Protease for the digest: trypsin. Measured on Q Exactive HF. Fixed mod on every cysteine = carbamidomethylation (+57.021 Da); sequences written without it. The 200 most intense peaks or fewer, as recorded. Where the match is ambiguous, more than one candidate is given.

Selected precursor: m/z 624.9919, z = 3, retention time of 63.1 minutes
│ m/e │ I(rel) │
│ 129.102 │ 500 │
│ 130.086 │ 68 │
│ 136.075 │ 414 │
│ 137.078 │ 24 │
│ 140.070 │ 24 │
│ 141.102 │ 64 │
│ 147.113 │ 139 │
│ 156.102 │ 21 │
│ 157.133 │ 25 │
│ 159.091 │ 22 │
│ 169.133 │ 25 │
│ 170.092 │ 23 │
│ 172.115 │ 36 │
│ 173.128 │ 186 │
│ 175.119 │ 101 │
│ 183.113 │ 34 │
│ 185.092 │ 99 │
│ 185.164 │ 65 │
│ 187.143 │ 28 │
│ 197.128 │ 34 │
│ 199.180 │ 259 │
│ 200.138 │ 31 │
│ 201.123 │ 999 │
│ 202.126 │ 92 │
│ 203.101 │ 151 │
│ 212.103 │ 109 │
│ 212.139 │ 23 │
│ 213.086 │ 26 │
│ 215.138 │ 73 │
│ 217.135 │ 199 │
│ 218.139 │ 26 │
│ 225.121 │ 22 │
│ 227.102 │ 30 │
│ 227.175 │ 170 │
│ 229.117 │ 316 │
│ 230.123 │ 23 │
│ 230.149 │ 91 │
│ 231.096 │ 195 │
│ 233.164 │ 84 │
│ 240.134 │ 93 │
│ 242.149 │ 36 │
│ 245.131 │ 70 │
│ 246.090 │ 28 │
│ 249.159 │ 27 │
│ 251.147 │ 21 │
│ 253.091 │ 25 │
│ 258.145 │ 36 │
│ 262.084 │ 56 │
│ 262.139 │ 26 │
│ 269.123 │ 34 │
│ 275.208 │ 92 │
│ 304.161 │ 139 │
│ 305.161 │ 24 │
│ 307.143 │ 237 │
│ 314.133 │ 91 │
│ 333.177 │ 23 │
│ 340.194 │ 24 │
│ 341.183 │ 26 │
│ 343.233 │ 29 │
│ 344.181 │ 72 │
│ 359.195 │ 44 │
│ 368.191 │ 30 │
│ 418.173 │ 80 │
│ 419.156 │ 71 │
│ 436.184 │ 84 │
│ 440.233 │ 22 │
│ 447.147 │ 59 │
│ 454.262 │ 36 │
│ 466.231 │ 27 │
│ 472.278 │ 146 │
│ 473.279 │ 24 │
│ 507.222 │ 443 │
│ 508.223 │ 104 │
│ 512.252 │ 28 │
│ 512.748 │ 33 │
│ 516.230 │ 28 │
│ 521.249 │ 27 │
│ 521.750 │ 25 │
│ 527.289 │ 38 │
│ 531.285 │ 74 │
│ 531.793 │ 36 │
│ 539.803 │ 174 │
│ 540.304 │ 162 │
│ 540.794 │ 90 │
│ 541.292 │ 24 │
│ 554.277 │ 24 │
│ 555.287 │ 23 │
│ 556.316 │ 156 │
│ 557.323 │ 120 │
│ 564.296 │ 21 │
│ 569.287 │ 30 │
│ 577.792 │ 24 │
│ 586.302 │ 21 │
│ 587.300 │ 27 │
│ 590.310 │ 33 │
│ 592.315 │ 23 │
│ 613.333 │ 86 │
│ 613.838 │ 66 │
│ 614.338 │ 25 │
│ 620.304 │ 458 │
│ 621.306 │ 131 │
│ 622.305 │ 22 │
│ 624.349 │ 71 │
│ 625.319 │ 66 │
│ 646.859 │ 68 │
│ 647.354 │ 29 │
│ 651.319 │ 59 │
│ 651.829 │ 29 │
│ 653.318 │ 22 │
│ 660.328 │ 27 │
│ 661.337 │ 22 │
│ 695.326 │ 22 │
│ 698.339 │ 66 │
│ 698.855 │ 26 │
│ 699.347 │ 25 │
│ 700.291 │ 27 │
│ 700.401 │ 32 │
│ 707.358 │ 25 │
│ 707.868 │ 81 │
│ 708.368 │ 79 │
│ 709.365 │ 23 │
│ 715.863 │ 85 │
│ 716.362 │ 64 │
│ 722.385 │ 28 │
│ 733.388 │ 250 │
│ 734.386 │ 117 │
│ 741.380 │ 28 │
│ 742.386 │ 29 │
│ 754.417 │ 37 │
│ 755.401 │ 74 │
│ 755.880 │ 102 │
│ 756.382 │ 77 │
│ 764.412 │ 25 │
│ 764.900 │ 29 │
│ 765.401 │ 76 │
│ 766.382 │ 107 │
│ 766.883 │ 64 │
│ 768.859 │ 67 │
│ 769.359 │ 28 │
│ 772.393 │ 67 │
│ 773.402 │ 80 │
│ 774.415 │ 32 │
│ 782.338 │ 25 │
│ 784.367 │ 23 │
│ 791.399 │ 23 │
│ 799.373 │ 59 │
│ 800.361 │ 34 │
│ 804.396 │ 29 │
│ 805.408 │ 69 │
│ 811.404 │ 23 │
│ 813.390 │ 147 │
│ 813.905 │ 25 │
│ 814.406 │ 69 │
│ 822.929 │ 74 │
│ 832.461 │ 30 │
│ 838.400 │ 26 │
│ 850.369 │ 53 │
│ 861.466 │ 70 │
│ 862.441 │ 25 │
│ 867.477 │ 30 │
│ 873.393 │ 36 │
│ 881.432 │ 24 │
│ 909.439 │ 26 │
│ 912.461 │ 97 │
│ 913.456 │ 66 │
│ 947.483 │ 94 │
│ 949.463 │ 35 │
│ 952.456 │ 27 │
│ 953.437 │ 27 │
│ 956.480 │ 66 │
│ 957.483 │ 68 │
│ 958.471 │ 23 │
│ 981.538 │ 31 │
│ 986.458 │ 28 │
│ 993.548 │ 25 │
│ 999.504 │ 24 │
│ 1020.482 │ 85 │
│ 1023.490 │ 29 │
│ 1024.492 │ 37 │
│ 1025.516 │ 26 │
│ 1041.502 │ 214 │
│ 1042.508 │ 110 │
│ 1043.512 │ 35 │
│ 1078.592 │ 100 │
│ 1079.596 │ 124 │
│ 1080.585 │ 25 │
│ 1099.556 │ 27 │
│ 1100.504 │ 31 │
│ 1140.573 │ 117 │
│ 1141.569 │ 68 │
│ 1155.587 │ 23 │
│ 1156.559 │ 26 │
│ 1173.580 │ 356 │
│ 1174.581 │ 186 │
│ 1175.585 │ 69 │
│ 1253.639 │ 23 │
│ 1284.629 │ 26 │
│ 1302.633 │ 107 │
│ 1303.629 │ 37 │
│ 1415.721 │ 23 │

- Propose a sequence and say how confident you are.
  DIITKEPEDVLIAECK, confident

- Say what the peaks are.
  147.113: y1
307.143: y2
436.184: y3
507.222: y4
620.304: y5
733.388: y6
832.461: y7
947.483: y8
1173.580: y10
1302.633: y11
715.863: y12²⁺
766.382: y13²⁺
822.929: y14²⁺
229.117: b2
1041.502: b9
1140.573: b10
129.102: y1-H2O
130.086: y1-NH3
418.173: y3-H2O
419.156: y3-NH3
1156.559: y10-NH3
814.406: y14-NH3²⁺
1023.490: b9-H2O
1024.492: b9-NH3
512.252: b9-H2O²⁺
512.748: b9-NH3²⁺
201.123: a2
187.143: int. IT-CO
197.128: int. IT-H2O
199.180: int. II-CO
212.139: int. TK-H2O
215.138: int. IT
227.102: int. EP
227.175: int. II
230.149: int. TK
240.134: int. KE-H2O
258.145: int. KE
343.233: int. ITK
472.278: int. ITKE
554.277: int. PEDVL
202.126: a2 13C
230.123: b2 13C
473.279: int. ITKE 13C
508.223: y4 13C
621.306: y5 13C
622.305: y5 13C2
716.362: y12²⁺ 13C
734.386: y6 13C
766.883: y13²⁺ 13C
1042.508: b9 13C
1043.512: b9 13C2
1141.569: b10 13C
1174.581: y10 13C
1175.585: y10 13C2
1303.629: y11 13C

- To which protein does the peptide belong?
  Apoptosis inhibitor 5 (A0A7M7Q944), residues 169 to 184.